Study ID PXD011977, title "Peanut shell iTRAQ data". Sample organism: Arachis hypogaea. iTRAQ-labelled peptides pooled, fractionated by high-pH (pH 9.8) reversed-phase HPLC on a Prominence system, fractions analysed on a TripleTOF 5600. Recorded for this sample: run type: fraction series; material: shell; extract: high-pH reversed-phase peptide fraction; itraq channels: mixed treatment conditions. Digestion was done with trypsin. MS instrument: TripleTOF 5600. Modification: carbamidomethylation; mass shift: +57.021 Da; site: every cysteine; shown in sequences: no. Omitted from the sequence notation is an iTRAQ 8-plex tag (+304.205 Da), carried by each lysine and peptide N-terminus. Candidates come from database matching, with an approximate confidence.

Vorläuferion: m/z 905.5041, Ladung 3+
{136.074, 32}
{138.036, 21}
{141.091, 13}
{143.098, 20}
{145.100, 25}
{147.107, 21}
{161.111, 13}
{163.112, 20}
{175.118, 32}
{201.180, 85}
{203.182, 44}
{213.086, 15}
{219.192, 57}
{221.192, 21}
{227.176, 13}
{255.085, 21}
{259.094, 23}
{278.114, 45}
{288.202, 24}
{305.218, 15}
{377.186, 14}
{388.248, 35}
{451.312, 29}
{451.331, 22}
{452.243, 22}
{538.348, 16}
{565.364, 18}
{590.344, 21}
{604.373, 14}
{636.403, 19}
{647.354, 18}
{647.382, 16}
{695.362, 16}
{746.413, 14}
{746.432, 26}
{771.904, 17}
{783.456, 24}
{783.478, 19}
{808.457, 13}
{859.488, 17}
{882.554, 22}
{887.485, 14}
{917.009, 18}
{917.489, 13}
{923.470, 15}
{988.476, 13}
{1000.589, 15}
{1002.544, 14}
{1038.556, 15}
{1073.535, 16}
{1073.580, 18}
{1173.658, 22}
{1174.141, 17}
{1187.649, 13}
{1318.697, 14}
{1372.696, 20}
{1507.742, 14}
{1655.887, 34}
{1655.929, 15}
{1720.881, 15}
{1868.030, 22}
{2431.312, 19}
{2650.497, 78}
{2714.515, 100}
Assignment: M(ox)LNEDELRDAVLLVFANK (prob. 90%)
Modifications: oxidation on M1 | Molecular formula: C106[13C]14H200N30[15N]2O36S | Error: -1.1 ppm | Backbone bonds with an ion: 6 of 17 | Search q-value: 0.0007 | Observed mass: 2713.490 Da
Marked peaks: 451.312 is y1, 452.243 is b1, 565.364 is y2, 636.403 is y3, 783.456 is y4, 1372.696 is b9-CH4SO, 1507.742 is b10, 1655.887 is b12-CH4SO, 1868.030 is b14-CH4SO